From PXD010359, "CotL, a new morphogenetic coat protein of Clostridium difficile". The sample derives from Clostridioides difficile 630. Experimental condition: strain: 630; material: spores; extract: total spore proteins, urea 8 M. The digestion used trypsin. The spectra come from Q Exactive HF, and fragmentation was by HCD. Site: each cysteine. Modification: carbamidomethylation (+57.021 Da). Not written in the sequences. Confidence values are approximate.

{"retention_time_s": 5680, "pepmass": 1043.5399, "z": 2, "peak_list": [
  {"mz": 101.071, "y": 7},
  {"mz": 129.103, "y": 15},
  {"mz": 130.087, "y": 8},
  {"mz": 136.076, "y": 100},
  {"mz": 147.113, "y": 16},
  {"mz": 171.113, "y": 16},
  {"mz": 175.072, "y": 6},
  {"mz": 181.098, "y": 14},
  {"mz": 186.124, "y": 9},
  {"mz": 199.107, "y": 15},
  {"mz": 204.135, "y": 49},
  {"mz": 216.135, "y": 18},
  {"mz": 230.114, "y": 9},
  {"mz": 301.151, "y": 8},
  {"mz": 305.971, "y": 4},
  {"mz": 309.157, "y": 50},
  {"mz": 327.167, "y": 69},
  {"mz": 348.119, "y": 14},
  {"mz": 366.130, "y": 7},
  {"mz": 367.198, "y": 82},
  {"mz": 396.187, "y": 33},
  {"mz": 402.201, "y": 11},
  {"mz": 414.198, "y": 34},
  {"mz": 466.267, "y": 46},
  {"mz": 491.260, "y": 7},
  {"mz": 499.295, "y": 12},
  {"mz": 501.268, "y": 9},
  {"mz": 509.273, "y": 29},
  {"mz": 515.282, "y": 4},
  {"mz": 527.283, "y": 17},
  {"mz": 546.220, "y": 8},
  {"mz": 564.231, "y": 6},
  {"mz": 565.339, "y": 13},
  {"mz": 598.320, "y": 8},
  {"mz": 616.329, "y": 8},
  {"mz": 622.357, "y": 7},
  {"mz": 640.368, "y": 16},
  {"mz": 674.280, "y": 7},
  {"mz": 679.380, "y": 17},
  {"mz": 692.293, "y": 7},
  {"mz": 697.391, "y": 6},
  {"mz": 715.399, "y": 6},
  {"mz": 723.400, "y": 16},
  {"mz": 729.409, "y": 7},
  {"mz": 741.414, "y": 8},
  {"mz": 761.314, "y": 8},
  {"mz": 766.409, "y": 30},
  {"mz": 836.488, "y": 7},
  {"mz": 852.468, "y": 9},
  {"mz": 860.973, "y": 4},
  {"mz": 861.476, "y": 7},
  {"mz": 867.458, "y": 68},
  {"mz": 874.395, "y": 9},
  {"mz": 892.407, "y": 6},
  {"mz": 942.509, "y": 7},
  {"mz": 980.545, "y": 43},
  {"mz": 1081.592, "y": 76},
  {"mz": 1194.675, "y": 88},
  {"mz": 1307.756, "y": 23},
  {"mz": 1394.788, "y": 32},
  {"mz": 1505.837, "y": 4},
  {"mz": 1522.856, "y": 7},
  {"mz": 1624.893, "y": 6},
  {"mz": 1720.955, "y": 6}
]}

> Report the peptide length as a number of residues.
Residue count: 19.

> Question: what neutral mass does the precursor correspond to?
(m/z − 1.00728) × 2 = 2085.065 Da.

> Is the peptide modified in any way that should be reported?
Yes, it has deamidation on N1.

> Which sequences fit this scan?
N(deam)SYPTQSILTITSNVVYGK
Confidence: very strong, 99%

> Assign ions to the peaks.
101.071 → Q immonium
129.103 → y1-H2O
130.087 → y1-NH3
136.076 → Y immonium
147.113 → y1
171.113 → PT-CO internal
175.072 → a2
181.098 → PT-H2O internal
186.124 → y2-H2O
199.107 → PT internal
204.135 → y2
230.114 → TQ internal
301.151 → SNV internal
309.157 → PTQ-H2O internal
327.167 → PTQ internal
348.119 → b3-H2O
366.130 → b3
367.198 → y3
402.201 → TSNV internal
414.198 → PTQS internal
466.267 → y4
527.283 → PTQSI internal
546.220 → b5-H2O
564.231 → b5
565.339 → y5
640.368 → PTQSIL internal
674.280 → b6-H2O
679.380 → y6
692.293 → b6
761.314 → b7-H2O
766.409 → y7
852.468 → y16-NH3++
860.973 → y16++
861.476 → y16++ M+1
867.458 → y8
874.395 → b8-H2O
892.407 → b8
942.509 → y17++
980.545 → y9
1081.592 → y10
1194.675 → y11
1307.756 → y12
1394.788 → y13
1505.837 → y14-NH3
1522.856 → y14
1720.955 → y16

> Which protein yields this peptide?
Formate acetyltransferase (plfB, Q189V5), residues 584 to 602.

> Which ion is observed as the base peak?
The m/z 136.076 peak is Y immonium, meaning the immonium ion of tyrosine.

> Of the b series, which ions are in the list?
b3, b5, b6 and b8.

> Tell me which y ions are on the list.
y1, y2, y3, y4, y5, y6, y7, y8, y9, y10, y11, y12, y13, y14, y16 and y17.